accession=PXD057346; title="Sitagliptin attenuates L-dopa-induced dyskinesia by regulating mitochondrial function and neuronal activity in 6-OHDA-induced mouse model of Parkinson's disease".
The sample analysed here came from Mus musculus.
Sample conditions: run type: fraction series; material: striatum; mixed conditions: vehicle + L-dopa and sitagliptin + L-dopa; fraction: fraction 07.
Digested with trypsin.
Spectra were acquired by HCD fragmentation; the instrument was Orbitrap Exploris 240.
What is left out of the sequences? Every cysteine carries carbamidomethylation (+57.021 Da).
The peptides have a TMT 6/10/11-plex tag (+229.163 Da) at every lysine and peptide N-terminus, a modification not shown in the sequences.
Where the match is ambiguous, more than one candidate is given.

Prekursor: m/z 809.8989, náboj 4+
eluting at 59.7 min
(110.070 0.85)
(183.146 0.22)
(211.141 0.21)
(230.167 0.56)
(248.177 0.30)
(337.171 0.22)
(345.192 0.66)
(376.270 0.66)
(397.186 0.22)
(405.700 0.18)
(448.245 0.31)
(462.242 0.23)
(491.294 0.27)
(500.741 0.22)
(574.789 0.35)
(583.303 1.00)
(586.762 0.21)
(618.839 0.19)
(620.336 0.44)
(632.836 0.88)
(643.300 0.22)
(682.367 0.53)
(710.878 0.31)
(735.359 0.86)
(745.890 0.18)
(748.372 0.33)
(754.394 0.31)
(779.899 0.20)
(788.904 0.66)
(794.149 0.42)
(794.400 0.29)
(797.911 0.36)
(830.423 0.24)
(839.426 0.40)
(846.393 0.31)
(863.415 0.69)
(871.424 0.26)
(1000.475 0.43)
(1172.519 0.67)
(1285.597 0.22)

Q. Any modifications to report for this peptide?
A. Yes, namely oxidation on M14.

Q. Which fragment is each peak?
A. {"y1+ +K": 376.270, "y2+ +D": 491.294, "y3+ +E": 620.336, "y4+ +D": 735.359, "y5+ +Q": 863.415, "y6+ +H": 1000.475, "y6++": 500.741, "y8+ +GD": 1172.519, "y8++": 586.762, "y9+ +I": 1285.597, "y9++": 643.300, "y11++ +PL": 748.372, "b1+ +D": 345.192, "b4++ +GRD": 337.171, "b5++ +H": 405.700, "b6++ +I": 462.242, "b8++ +IE": 583.303, "b9++ +V": 632.836, "b10++ +V": 682.367, "b11++ +G": 710.878, "b12++ +S": 754.394, "b13++ +S": 797.911, "b14++ +M[Oxidation]": 871.424, "y5-NH3+": 846.393, "b5-NH3++": 397.186, "b8-NH3++": 574.789, "b13-H2O++": 788.904, "int PL-CO": 183.146, "int PL": 211.141, "immonium H": 110.070, "cleaved tag": 230.167}

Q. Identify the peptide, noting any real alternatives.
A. DGRDHIIEVVGSSM[Oxidation]PLIGDHQDEDK, probability 99%

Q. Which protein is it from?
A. Synapsin-1 (Syn1, O88935), residues 379 to 403.

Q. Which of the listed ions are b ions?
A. b1, b4, b5, b6, b8, b9, b10, b11, b12, b13 and b14.